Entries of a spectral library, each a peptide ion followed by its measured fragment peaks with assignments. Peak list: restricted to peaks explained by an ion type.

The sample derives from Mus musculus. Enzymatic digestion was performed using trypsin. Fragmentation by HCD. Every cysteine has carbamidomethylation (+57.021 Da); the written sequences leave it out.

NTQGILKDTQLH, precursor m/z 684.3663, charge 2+
	(101.071) 22 <imm Q>
	(110.072) 61 <imm H>
	(156.077) 100 <y1>
	(186.087) 5 <QG internal>
	(188.103) 14 <a2>
	(198.087) 8 <b2-H2O>
	(212.103) 3 <TQ-H2O internal>
	(216.098) 13 <b2>
	(230.113) 7 <TQ internal>
	(251.150) 4 <y2-H2O>
	(269.160) 16 <y2>
	(287.134) 3 <TQG internal>
	(299.171) 5 <QGI internal>
	(326.145) 6 <b3-H2O>
	(327.130) 4 <b3-NH3>
	(344.157) 4 <b3>
	(345.139) 4 <DTQ internal>
	(384.150) 5 <b4-NH3>
	(401.177) 19 <b4>
	(458.225) 5 <DTQL internal>
	(486.267) 5 <a5>
	(498.267) 9 <y4>
	(512.793) 3 <y9^2>
	(514.262) 5 <b5>
	(567.817) 4 <y10-H2O^2>
	(568.310) 13 <y10-NH3^2>
	(576.820) 5 <y10^2>
	(596.266) 4 <y5-NH3>
	(610.319) 4 <b6-NH3>
	(613.293) 9 <y5>
	(627.345) 7 <b6>
	(675.366) 4 <p-H2O^2>
	(741.388) 13 <y6>
	(854.473) 17 <y7>
	(967.562) 3 <y8>
	(1024.577) 16 <y9>
	(1099.578) 5 <b10>
	(1135.614) 6 <y10-NH3>
Estimated probability: 99%

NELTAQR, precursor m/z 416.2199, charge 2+
	(101.071) 4 <imm Q>
	(102.055) 19 <imm E>
	(112.087) 2 <imm R-NH3>
	(157.108) 1 <y1-H2O>
	(158.092) 4 <y1-NH3>
	(173.092) 1 <TA internal>
	(175.119) 31 <y1>
	(187.144) 1 <LT-CO internal>
	(197.128) 5 <LT-H2O internal>
	(200.103) 3 <AQ internal>
	(215.139) 7 <LT internal>
	(216.098) 56 <a2>
	(226.082) 26 <b2-H2O>
	(227.066) 3 <b2-NH3>
	(238.135) 1 <y4^2>
	(244.093) 39 <b2>
	(286.151) 10 <y2-NH3>
	(301.151) 1 <TAQ internal>
	(303.177) 15 <y2>
	(340.150) 4 <b3-NH3>
	(357.174) 7 <b3>
	(374.214) 33 <y3>
	(457.253) 4 <y4-H2O>
	(458.235) 5 <y4-NH3>
	(475.262) 100 <y4>
	(570.337) 6 <y5-H2O>
	(571.324) 3 <y5-NH3>
	(588.346) 93 <y5>
	(699.379) 3 <y6-H2O>
	(717.388) 6 <y6>
Estimated probability: 99%

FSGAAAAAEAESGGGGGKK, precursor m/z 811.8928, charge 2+
	(115.087) 4 <AA-CO internal>
	(120.081) 36 <imm F>
	(129.102) 15 <y1-H2O>
	(130.086) 4 <y1-NH3>
	(143.081) 7 <AA internal>
	(147.112) 5 <y1>
	(186.124) 4 <GK internal>
	(200.103) 10 <GAA internal>
	(207.113) 13 <a2>
	(214.118) 11 <AAA internal>
	(216.098) 18 <SGA internal>
	(217.097) 6 <b2-H2O>
	(235.107) 11 <b2>
	(271.139) 10 <GAAA internal>
	(274.118) 34 <b3-H2O>
	(285.156) 5 <AAAA internal>
	(287.135) 33 <SGAA internal>
	(292.129) 25 <b3>
	(335.171) 23 <a4>
	(345.155) 6 <b4-H2O>
	(363.166) 23 <b4>
	(389.250) 7 <y4>
	(406.208) 19 <a5>
	(416.192) 10 <b5-H2O>
	(434.203) 27 <b5>
	(446.272) 6 <y5>
	(477.245) 10 <a6>
	(487.230) 19 <b6-H2O>
	(503.293) 10 <y6>
	(505.240) 24 <b6>
	(524.255) 4 <y12^2>
	(548.281) 7 <a7>
	(558.268) 11 <b7-H2O>
	(559.775) 7 <y13^2>
	(560.316) 17 <y7>
	(576.278) 15 <b7>
	(595.292) 9 <y14^2>
	(629.301) 4 <b8-H2O>
	(630.812) 13 <y15^2>
	(647.351) 35 <y8>
	(666.332) 6 <y16^2>
	(694.841) 17 <y17^2>
	(738.364) 6 <y18^2>
	(776.392) 27 <y9>
	(802.890) 5 <p-H2O^2>
	(847.426) 55 <y10>
	(958.461) 9 <y11-H2O>
	(976.468) 53 <y11>
	(1029.497) 4 <y12-H2O>
	(1047.506) 100 <y12>
	(1100.533) 5 <y13-H2O>
	(1118.543) 87 <y13>
	(1189.579) 67 <y14>
	(1260.618) 34 <y15>
	(1388.674) 6 <y17>
Estimated probability: 99%

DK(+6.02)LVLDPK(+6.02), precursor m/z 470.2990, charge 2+
	(135.122) 51 <y1-H2O>
	(136.106) 8 <y1-NH3>
	(153.133) 21 <y1>
	(232.138) 15 <b2-H2O>
	(232.175) 17 <y2-H2O>
	(233.122) 1 <b2-NH3>
	(233.159) 2 <y2-NH3>
	(250.149) 9 <b2>
	(250.185) 100 <y2>
	(345.222) 10 <b3-H2O>
	(363.232) 9 <b3>
	(365.212) 1 <y3>
	(441.270) 3 <LVLD internal>
	(462.301) 6 <b4>
	(478.297) 2 <y4>
	(575.384) 5 <b5>
	(577.369) 5 <y5>
	(672.402) 2 <b6-H2O>
	(690.406) 3 <b6>
	(690.450) 5 <y6>
Estimated probability: 99%